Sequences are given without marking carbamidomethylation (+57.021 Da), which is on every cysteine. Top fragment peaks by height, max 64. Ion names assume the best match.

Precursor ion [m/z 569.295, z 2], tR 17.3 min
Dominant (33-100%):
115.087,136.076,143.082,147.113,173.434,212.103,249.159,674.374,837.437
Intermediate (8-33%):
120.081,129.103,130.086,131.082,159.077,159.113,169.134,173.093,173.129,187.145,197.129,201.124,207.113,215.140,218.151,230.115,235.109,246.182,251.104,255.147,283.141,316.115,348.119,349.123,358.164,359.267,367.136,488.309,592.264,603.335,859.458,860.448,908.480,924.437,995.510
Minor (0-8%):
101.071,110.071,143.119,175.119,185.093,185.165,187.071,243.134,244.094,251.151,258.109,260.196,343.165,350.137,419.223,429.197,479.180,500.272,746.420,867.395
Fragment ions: a2 at 115.087; y1-H2O at 129.103; y1-NH3 at 130.086; int(AS-CO) at 131.082; Imm-Y at 136.076; b2 at 143.082; y1 at 147.113; int(AS) at 159.077; int(AD) at 187.071; int(AY-CO) at 207.113; b3-H2O at 212.103; int(EL-CO) at 215.140; b3 at 230.115; int(AY) at 235.109; int(EL) at 243.134; y2 at 246.182; b4-H2O at 283.141; int(ADE) at 316.115; int(YAD) at 350.137; int(DEL) at 358.164; y3 at 359.267; y7++ at 419.223; int(ADEL) at 429.197; int(YADE) at 479.180; y4 at 488.309; y5 at 603.335; y6 at 674.374; y7 at 837.437; y8 at 908.480; y9 at 995.510
Potential peptides:
1. AASAYADELVK: confident
Mods: none
Elemental formula: C50H80N12O18
Calculated monoisotopic mass: 1136.5714 Da
Explained intensity: 63%
Bond coverage: 9 of 10
Precursor neutral mass: 1136.575 Da
Order not fixed by the main ion series: none

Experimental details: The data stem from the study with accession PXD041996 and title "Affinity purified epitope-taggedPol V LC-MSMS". The sample was obtained from Arabidopsis thaliana. The sample: strain: T87 cell line; material: cultured cells; genotype: stably expressing 3xFLAG-10xHis-NRPE1 and GFP; extract: anti-FLAG affinity purified Pol V complex; medium: JPL3 medium. The digesting enzyme was trypsin. The instrument was Q Exactive, and the fragmentation method was HCD.